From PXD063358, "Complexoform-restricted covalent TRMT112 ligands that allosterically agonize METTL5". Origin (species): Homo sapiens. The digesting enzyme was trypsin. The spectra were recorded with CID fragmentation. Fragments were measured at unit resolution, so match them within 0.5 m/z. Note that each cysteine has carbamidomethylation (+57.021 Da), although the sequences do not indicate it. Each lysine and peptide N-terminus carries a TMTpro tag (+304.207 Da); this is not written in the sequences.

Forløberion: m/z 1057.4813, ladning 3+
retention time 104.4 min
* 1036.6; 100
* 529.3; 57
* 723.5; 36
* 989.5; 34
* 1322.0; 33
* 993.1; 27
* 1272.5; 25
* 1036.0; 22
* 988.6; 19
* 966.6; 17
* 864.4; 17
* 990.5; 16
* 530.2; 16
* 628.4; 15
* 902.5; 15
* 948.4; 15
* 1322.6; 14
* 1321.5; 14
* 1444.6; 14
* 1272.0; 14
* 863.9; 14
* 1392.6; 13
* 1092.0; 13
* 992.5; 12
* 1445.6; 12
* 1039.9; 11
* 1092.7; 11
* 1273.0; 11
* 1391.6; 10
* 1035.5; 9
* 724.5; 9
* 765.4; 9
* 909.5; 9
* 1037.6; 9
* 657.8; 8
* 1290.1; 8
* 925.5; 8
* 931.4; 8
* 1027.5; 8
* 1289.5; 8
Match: M(ox)MYGVSPWGDSPIDFEDSAHVPCPR 50%; or MM(ox)YGVSPWGDSPIDFEDSAHVPCPR 40%
Positional isomers that this scan does not fully resolve.
From protein: Acetyl-CoA carboxylase 1 (ACACA, Q13085) | Residues: 478-502 | Precursor neutral mass: 3169.422 Da
Ion assignments for the leading candidate: y4 = 529.3; y4 isotope = 530.2; y5 = 628.4; y11++ = 657.8; y6 = 765.4; y15++ = 864.4; b5 = 902.5; b6 = 989.5; b6 isotope = 990.5; b20++ = 1272.0; b21++ = 1322.0; b10 = 1444.6; b10 isotope = 1445.6